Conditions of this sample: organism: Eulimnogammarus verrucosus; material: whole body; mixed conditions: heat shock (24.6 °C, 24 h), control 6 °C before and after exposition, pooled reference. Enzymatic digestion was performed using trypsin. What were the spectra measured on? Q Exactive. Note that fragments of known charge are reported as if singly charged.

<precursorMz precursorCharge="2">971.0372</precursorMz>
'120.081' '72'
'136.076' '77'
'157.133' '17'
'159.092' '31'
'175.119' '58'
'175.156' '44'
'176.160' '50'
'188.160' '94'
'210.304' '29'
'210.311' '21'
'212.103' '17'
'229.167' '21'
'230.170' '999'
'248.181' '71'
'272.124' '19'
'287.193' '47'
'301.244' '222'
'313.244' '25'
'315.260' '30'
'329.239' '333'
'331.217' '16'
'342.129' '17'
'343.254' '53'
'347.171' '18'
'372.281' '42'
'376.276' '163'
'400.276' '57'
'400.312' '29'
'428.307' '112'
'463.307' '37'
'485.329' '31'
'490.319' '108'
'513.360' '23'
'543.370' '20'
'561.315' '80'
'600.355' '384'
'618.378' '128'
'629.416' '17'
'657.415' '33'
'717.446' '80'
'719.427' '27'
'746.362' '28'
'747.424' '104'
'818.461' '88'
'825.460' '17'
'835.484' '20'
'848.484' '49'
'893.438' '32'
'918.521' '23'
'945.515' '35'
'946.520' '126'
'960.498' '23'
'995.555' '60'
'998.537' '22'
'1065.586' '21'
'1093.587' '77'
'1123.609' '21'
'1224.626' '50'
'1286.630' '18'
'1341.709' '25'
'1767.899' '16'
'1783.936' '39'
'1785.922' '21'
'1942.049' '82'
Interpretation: (tmt)-VVGDFAQFMVQNK(tmt), 0.99
Modifications: a TMT 6/10/11-plex tag on the N-terminus and a TMT 6/10/11-plex tag on K13
Backbone bonds with an ion: 12 of 12
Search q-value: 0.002
Peak assignments:
'120.081' '72' imm. F
'136.076' '77' unassigned
'157.133' '17' unassigned
'159.092' '31' unassigned
'175.119' '58' unassigned
'175.156' '44' unassigned
'176.160' '50' unassigned
'188.160' '94' unassigned
'210.304' '29' unassigned
'210.311' '21' unassigned
'212.103' '17' unassigned
'229.167' '21' unassigned
'230.170' '999' whole tag
'248.181' '71' unassigned
'272.124' '19' int(VGD)
'287.193' '47' unassigned
'301.244' '222' a1
'313.244' '25' unassigned
'315.260' '30' unassigned
'329.239' '333' b1
'331.217' '16' unassigned
'342.129' '17' unassigned
'343.254' '53' unassigned
'347.171' '18' int(FAQ)
'372.281' '42' unassigned
'376.276' '163' y1
'400.276' '57' unassigned
'400.312' '29' a2
'428.307' '112' b2
'463.307' '37' unassigned
'485.329' '31' b3
'490.319' '108' y2
'513.360' '23' unassigned
'543.370' '20' unassigned
'561.315' '80' unassigned
'600.355' '384' b4
'618.378' '128' y3
'629.416' '17' unassigned
'657.415' '33' unassigned
'717.446' '80' y4
'719.427' '27' a5
'746.362' '28' unassigned
'747.424' '104' b5
'818.461' '88' b6
'825.460' '17' unassigned
'835.484' '20' unassigned
'848.484' '49' y5
'893.438' '32' unassigned
'918.521' '23' a7
'945.515' '35' unassigned
'946.520' '126' b7
'960.498' '23' unassigned
'995.555' '60' y6
'998.537' '22' unassigned
'1065.586' '21' a8
'1093.587' '77' b8
'1123.609' '21' y7
'1224.626' '50' b9
'1286.630' '18' unassigned
'1341.709' '25' y9
'1767.899' '16' unassigned
'1783.936' '39' unassigned
'1785.922' '21' unassigned
'1942.049' '82' unassigned